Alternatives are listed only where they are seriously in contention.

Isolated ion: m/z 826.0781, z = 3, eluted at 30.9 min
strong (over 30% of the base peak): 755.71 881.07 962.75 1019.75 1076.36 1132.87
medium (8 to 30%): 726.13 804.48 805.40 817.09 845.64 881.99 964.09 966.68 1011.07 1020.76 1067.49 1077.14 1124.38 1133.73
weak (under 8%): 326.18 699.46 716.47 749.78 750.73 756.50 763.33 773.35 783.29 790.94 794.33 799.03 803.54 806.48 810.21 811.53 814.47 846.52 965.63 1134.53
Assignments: 1132.87 (y21++), 1019.75 (y19++), 881.07 (y17++), 1076.36 (y20++), 755.71 (y21+++), 962.75 (y18++), 845.64 (y16++), 1067.49 (y20-NH3++ or y20-H2O++), 326.18 (b3), 699.46 (b6-NH3), 965.63 (b18++), 716.47 (b6)
Match: VIILNYANTDMVGHTGVMEAAEK, 0.90
Mods: none; Formula: C107H174N28O35S2; Error: -0.5 ppm; Explained intensity: 59%; Source protein: 2,3-bisphosphoglycerate-independent phosphoglycerate mutase (gpmI, A0AAC9QRA7); Order not fixed by the main ion series: V1-I2, N8-M18, E19-K23

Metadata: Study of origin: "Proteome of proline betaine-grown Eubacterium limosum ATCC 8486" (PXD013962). Sample: Eubacterium limosum. Peptides were produced with trypsin as the protease. Spectra were acquired on Orbitrap Fusion. Expect fragment mass errors of up to 0.5 m/z.